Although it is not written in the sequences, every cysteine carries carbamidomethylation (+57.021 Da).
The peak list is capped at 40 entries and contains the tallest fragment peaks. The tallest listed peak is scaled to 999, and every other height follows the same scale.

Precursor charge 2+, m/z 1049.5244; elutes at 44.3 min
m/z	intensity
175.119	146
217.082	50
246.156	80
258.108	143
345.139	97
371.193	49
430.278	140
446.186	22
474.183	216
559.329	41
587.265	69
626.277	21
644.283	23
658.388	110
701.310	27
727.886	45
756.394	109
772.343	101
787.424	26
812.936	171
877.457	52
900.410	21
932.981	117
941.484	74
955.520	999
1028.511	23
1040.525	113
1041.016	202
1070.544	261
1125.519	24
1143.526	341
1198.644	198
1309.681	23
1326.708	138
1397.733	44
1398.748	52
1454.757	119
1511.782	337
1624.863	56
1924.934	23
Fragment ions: 175.119 (y1), 246.156 (y2), 430.278 (y4), 658.388 (y6), 787.424 (y7), 955.520 (y9), 1070.544 (y10), 1198.644 (y11), 1326.708 (y12), 1397.733 (y13), 1454.757 (y14), 727.886 (y14^2), 1511.782 (y15), 756.394 (y15^2), 1624.863 (y16), 812.936 (y16^2), 877.457 (y17^2), 941.484 (y18^2), 217.082 (b2), 345.139 (b3), 474.183 (b4), 587.265 (b5), 644.283 (b6), 701.310 (b7), 772.343 (b8), 900.410 (b9), 1143.526 (b11), 1309.681 (y12-NH3), 932.981 (y18-NH3^2), 626.277 (b6-H2O), 1125.519 (b11-H2O), 446.186 (a4), 1040.525 (p-H2O^2), 1041.016 (p-NH3^2), 258.108 (internal EQ), 371.193 (internal QEL), 1398.748 (y13 isotope)
Possible peptides: {"SEQELGGAQKDPAEVEALAR": 0.99}
Monoisotopic mass: 2097.0338 Da
Precursor error: +0.2 ppm
Cleavages seen: 15 of 19
Taxon: Myxococcus xanthus
Measured neutral mass: 2097.034 Da
Residues the ladder does not order: S1-E2, P12-A13, V15-E16, A17-L18

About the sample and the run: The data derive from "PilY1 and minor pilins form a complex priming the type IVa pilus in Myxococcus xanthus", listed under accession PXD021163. Sample organism: Myxococcus xanthus DK 1622. The sample: strain: DK1622 derivative. The peptides result from digestion with trypsin. The mass spectrometer was Q Exactive.